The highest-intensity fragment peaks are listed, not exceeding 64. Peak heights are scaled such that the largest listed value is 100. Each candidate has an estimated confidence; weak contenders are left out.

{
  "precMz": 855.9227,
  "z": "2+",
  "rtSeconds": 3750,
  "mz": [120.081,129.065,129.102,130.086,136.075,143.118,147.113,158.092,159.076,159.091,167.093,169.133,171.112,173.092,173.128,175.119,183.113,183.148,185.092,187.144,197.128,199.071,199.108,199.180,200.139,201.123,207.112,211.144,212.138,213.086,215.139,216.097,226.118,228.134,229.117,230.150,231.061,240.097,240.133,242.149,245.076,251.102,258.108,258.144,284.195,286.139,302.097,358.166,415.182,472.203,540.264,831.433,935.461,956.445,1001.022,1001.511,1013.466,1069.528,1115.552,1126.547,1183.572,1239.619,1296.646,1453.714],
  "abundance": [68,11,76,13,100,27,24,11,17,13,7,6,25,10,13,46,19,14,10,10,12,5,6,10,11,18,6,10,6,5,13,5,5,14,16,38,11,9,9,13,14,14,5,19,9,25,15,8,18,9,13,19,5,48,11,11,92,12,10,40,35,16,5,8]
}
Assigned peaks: y1 +R 175.119, y8 956.445, y9 +L 1069.528, y10 +G 1126.547, b2 +AV 171.112, b3 +D 286.139, b4 +E(cam) 472.203, y1-17 158.092, a2 143.118, a3 258.144, int(LGL) 284.195, int(DE(cam)L) 415.182, F immonium 120.081, Y immonium 136.075
Sequence: AVDE(cam)LGLPAYFESSR
Conf.: 50%
Could also be: AVDELGLPAYFE(cam)SSR, 10%
Precursor neutral mass: 1709.831 Da

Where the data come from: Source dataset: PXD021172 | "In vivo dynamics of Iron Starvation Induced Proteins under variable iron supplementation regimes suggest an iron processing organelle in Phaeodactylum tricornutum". The biological source of the sample is Phaeodactylum tricornutum. Sample details: material: cells. The digestion used trypsin. The experiment used Q Exactive Plus as its mass spectrometer.